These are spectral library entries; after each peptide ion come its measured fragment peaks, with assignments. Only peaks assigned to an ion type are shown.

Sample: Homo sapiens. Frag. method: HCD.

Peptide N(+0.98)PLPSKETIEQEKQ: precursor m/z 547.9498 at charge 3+
129.066(99) <y1-H2O>
130.050(305) <y1-NH3>
147.076(398) <y1>
185.092(999) <a2>
195.075(128) <b2-H2O>
196.060(425) <b2-NH3>
213.086(969) <b2>
258.144(229) <y2-NH3>
275.170(451) <y2>
308.159(166) <b3-H2O>
313.187(333) <internal PSK>
326.171(309) <b3>
386.203(144) <y3-H2O>
404.212(104) <y3>
442.229(211) <internal PSKE>
514.263(131) <y4-H2O>
515.239(145) <y4-NH3>
532.271(101) <y4>
543.277(133) <internal PSKET>
643.298(125) <y5-H2O>
656.363(148) <internal PSKETI>
661.313(208) <y5>
875.443(117) <y7>
1004.491(132) <y8>
Conf.: very high